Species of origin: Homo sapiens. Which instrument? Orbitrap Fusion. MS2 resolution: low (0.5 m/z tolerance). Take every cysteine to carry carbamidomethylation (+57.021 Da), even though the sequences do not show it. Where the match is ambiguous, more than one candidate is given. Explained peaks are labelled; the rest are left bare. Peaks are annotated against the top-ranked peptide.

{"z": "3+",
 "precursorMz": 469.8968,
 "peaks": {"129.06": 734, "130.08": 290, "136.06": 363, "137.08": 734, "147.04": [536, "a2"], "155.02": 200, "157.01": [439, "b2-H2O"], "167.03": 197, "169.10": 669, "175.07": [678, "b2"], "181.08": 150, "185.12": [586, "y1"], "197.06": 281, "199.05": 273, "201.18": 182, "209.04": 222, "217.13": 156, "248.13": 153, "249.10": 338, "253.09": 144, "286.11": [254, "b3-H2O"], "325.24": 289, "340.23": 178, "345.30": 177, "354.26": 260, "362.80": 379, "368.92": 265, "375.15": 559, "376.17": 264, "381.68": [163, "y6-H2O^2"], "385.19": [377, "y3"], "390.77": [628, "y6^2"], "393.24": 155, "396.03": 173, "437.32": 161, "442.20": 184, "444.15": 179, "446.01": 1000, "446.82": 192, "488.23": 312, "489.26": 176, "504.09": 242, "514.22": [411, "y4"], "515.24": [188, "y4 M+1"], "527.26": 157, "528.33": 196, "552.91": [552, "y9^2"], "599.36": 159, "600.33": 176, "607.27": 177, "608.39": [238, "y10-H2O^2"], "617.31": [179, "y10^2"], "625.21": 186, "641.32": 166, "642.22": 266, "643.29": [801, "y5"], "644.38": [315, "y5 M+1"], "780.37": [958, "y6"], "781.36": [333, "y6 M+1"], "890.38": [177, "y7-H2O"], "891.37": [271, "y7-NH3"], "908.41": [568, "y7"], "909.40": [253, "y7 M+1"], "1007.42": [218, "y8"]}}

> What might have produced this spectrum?
SSEPVQHEESIR[+10.0083] (confidence 0.99)

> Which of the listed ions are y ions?
y1, y3, y4, y5, y6, y7, y8, y9 and y10.

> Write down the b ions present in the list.
b2.

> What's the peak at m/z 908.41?
m/z: 908.41 | Ion: y7 | Description: the last 7 residues (QHEESIR), charge 1+

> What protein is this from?
Tight junction protein 2 (TJP2, Q9UDY2), residues 952 to 963.